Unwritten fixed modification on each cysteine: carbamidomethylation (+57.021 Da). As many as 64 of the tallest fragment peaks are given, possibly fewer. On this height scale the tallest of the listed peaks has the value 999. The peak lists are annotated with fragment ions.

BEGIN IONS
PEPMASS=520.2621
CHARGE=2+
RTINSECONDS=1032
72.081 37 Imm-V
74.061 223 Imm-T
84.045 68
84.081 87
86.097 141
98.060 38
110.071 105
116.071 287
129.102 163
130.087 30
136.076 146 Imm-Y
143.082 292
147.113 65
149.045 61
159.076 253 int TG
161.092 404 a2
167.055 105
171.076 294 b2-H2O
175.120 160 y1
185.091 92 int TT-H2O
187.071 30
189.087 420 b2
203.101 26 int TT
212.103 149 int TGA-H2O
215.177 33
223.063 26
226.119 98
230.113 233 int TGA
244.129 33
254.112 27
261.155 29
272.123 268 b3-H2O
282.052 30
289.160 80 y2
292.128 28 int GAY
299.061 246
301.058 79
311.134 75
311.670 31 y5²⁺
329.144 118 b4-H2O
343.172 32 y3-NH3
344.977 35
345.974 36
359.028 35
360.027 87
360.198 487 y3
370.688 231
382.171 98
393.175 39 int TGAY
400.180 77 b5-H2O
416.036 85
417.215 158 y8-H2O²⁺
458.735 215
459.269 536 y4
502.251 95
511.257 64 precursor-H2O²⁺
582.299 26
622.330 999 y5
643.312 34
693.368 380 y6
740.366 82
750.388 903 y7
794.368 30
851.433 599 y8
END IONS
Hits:
#1 STTGAYVANR (99%)
Modifications: none
Elemental formula: C43H70N14O16
Theoretical neutral mass: 1038.5094 Da
Share of listed intensity explained: 69%
Bonds covered: 8 of 9
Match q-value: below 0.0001
Source protein: proteasome endopeptidase complex (100120560, A0A7M7LLJ9)
Protein positions: 51-60

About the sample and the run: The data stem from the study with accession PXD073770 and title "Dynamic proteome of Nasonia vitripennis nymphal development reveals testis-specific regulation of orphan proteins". Species sampled: Nasonia vitripennis. enzyme=trypsin. Instrument | Q Exactive HF.